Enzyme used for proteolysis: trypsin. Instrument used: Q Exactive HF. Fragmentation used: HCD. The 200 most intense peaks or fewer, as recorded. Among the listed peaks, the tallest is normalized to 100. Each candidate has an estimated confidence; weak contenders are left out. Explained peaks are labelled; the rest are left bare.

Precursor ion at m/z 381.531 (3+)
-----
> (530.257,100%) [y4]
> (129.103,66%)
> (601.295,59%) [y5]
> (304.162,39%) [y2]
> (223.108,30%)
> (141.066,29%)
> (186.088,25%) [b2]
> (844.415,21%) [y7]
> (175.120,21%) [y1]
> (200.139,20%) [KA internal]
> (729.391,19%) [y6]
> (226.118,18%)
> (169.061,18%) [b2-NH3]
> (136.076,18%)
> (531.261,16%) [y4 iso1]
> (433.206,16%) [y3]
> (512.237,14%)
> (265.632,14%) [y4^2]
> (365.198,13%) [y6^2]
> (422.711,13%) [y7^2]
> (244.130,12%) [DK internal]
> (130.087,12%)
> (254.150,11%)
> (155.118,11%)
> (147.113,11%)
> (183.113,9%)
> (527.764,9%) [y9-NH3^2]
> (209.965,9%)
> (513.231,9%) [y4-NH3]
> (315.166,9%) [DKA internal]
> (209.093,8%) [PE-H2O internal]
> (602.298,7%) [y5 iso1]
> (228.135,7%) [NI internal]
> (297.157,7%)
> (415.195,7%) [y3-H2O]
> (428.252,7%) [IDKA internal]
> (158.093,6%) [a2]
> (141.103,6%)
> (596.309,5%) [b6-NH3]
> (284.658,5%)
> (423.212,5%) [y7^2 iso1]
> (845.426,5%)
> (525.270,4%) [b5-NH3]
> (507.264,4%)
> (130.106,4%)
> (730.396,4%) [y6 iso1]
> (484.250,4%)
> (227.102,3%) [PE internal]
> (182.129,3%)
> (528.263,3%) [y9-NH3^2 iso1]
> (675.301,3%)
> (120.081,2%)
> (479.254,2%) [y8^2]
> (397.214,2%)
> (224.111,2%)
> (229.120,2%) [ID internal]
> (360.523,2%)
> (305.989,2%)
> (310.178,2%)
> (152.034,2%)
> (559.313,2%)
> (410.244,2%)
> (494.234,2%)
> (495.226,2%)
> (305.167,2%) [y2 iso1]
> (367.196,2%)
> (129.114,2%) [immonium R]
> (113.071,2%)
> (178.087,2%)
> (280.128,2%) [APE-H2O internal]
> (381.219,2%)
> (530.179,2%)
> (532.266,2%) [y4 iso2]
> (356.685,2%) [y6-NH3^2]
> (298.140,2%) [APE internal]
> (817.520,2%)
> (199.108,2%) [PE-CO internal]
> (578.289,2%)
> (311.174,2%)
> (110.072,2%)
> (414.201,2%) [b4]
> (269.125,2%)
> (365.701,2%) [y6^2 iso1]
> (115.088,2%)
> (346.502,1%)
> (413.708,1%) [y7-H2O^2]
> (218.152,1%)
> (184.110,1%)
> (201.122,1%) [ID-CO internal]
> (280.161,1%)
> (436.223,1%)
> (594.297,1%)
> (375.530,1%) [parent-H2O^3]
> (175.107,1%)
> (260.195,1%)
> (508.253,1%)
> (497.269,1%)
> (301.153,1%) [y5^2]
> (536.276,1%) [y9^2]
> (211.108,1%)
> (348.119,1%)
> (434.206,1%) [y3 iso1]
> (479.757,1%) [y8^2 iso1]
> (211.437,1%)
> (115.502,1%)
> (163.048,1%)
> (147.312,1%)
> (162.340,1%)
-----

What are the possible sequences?
ANIDKAPEER
Match probability: 99%

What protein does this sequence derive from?
Elongation factor Tu (tuf1, Q18CE4), residues 49 to 58.

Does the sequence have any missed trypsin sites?
The enzyme failed to cut after K5, giving a count of 1.